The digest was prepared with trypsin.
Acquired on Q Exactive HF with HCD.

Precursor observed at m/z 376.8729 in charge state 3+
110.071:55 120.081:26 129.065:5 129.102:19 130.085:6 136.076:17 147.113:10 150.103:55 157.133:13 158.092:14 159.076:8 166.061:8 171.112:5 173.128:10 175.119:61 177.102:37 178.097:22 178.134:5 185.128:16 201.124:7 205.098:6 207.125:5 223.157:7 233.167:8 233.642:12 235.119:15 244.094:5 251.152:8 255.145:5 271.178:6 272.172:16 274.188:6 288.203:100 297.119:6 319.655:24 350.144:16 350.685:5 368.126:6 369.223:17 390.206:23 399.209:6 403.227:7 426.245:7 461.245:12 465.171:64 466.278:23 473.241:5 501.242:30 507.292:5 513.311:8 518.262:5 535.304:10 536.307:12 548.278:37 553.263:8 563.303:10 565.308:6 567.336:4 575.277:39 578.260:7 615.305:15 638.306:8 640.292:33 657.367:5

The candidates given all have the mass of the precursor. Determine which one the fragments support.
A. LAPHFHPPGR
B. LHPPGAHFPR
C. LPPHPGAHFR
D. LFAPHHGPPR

D - LFAPHHGPPR.

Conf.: near certain
Fragment assignments:
y1: 175.119
y2: 272.172
y3: 369.223
y4: 426.245
y5: 563.303
y6^2: 350.685
y7^2: 399.209
y1-NH3: 158.092
y2-NH3: 255.145
a2: 233.167
imm H: 110.071
imm F: 120.081